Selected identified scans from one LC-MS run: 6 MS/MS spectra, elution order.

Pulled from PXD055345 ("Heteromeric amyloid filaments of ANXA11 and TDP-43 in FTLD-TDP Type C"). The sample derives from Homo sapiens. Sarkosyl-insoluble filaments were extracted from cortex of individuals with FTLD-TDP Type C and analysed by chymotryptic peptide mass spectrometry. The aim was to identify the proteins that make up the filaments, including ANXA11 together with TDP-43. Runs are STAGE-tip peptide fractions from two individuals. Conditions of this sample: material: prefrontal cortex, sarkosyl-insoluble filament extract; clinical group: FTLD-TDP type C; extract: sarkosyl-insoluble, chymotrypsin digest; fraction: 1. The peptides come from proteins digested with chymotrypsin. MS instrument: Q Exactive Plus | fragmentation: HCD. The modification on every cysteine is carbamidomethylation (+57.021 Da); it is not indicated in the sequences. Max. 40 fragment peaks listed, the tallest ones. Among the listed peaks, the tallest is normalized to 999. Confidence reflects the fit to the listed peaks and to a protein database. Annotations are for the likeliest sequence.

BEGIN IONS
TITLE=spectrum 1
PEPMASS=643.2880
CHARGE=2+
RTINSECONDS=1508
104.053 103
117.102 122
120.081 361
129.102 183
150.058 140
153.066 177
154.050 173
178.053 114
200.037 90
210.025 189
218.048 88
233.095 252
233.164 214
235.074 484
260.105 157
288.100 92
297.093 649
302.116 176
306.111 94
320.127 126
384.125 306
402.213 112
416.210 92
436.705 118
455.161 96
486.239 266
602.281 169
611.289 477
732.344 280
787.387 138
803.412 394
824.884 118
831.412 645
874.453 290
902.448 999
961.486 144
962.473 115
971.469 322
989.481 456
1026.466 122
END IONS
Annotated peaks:
150.06 → y1 +M
297.09 → y2 +M[+15.9949]
384.13 → y3 +S
455.16 → y4 +A
1026.47 → y9
260.11 → b2 +VC
732.34 → b6
831.41 → b7 +V
416.21 → b7 2+
902.45 → b8 +A
989.48 → b9 +S
233.10 → y2-CH4SO
320.13 → y3-CH4SO
962.47 → y9-CH4SO
971.47 → b9-H2O
486.24 → b9-H2O 2+
803.41 → a7
874.45 → a8
961.49 → a9
611.29 → precursor-CH4SO 2+
235.07 → internal SM[+15.9949]
288.10 → internal ASM[+15.9949]-H2O
306.11 → internal ASM[+15.9949]
104.05 → immonium M
ID: VCQRSTVASM[+15.9949]M [fairly high]

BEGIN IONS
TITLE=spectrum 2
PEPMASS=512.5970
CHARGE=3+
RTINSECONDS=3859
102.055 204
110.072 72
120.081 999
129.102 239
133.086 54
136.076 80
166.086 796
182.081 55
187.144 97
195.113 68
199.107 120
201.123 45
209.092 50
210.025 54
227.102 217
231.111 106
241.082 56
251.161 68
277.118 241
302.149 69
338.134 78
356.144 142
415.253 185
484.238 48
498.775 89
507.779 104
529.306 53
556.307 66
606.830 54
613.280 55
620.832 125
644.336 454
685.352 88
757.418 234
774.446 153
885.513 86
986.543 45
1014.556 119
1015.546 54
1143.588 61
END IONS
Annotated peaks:
166.09 → y1 +F
529.31 → b5
644.34 → b6 +D
757.42 → b7 +I
885.51 → b8 +K
1014.56 → b9 +E
507.78 → b9 2+
556.31 → b10 2+ +P
620.83 → b11 2+ +E
685.35 → b12 2+ +E
277.12 → y2-H2O
498.78 → b9-H2O 2+
199.11 → internal EP-CO
201.12 → internal SL
209.09 → internal EP-H2O
227.10 → internal EP
338.13 → internal EPE-H2O
356.14 → internal EPE
484.24 → internal KEPE
102.06 → immonium E
120.08 → immonium F
ID: ATRSLDIKEPEEF isolated at M+1 [high]

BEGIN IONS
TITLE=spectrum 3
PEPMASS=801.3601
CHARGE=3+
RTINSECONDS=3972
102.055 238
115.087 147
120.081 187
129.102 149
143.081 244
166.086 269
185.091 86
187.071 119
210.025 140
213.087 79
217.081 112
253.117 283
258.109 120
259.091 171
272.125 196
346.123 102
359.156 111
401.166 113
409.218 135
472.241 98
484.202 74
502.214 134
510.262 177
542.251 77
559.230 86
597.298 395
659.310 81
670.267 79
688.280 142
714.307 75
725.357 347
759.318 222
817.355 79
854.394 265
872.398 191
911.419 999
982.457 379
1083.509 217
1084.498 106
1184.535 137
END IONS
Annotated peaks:
166.09 → y1 +F
253.12 → y2 +S
409.22 → y3 +R
510.26 → y4 +T
597.30 → y5 +S
725.36 → y6 +Q
854.39 → y7 +E
911.42 → y8 +G
982.46 → y9 +A
1083.51 → y10 +T
542.25 → y10 2+
143.08 → b2 +AA
272.13 → b3 +E
401.17 → b4 +E
502.21 → b5 +T
559.23 → b6 +G
688.28 → b7 +E
759.32 → b8 +A
872.40 → b9 +L
484.20 → b5-H2O
670.27 → b7-H2O
115.09 → a2
187.07 → internal GE
217.08 → internal SE
258.11 → internal EQ
259.09 → internal EE
346.12 → internal SEE
359.16 → internal TGEA
102.06 → immonium E
120.08 → immonium F
ID: AAEETGEALSEETTAGEQSTRSF isolated at M+1 [high]

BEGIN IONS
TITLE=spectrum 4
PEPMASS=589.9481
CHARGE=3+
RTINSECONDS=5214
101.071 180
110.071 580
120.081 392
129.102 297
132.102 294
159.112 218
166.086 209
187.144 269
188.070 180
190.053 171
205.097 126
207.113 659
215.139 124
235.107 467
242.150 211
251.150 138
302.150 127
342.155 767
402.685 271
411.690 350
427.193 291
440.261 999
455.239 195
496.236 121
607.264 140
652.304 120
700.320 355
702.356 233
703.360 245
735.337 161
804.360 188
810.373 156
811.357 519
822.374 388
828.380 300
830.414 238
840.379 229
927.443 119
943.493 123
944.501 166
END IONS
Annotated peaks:
205.10 → y1 +W
342.16 → y2 +H
455.24 → y3 +L
700.32 → y5 +NM
828.38 → y6 +Q
927.44 → y7 +V
427.19 → b4
652.30 → b7 +PAG
840.38 → b9 +TS
811.36 → y6-NH3
735.34 → b8-H2O
822.37 → b9-H2O
411.69 → b9-H2O 2+
496.24 → internal NMLH
101.07 → immonium Q
110.07 → immonium H
ID: TTHSPAGTSVQNMLHW isolated at M+1 [high]

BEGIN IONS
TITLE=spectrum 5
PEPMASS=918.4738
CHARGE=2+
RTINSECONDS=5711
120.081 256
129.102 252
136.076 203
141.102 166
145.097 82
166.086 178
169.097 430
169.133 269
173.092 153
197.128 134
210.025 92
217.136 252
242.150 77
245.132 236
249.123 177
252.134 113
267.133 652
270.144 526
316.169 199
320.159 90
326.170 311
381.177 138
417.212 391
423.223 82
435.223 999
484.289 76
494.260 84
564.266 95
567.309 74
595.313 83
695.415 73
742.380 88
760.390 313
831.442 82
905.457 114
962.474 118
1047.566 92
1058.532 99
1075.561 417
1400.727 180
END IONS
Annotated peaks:
166.09 → y1 +F
267.13 → y2 +T
435.22 → y4 +PA
564.27 → y5 +E
760.39 → y7 +PV
245.13 → b2 +LM
316.17 → b3 +A
905.46 → b8
962.47 → b9 +G
1075.56 → b10 +L
1400.73 → b13 +PVE
249.12 → y2-H2O
320.16 → y3-H2O
417.21 → y4-H2O
742.38 → y7-H2O
1058.53 → b10-NH3
217.14 → a2
1047.57 → a10
141.10 → internal PA-CO
145.10 → internal AT-CO
169.10 → internal PA
169.13 → internal PV-CO
173.09 → internal AT
197.13 → internal PV
242.15 → internal AGL
252.13 → internal PAT-H2O
270.14 → internal PAT
326.17 → internal PVE
423.22 → internal PVEP
494.26 → internal PVEPA
595.31 → internal PVEPAT
120.08 → immonium F
ID: LMAFENKAGLPVEPATF isolated at M+1 [high]

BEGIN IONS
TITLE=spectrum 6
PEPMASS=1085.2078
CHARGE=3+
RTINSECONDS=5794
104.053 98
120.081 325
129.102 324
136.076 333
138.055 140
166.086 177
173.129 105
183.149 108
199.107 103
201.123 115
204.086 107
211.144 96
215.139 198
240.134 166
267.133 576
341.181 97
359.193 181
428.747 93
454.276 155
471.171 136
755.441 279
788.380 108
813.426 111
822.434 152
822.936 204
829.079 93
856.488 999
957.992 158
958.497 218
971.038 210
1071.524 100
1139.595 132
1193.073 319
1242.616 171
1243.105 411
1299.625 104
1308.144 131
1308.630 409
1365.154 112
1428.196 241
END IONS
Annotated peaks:
166.09 → y1 +F
267.13 → y2 +T
454.28 → b4
755.44 → b7 +TSL
856.49 → b8 +T
428.75 → b8 2+
1139.60 → b11 +PGE
822.43 → b16 2+
957.99 → b19 2+ +PSS
1193.07 → b23 2+
1242.62 → b24 2+ +V
813.43 → b16-H2O 2+
1299.63 → b25-NH3 2+
1428.20 → b28-NH3 2+
173.13 → internal SL-CO
183.15 → internal PI-CO
199.11 → internal TP
201.12 → internal SL
211.14 → internal PI
215.14 → internal IT
359.19 → internal GSLT
471.17 → internal PEED
104.05 → immonium M
120.08 → immonium F
822.94 → b16 2+ iso1
958.50 → b19 2+ iso1
ID: RSPITSLTPGESKTTSPSSPEEDVMLGSLTF isolated at M+2 [fairly high]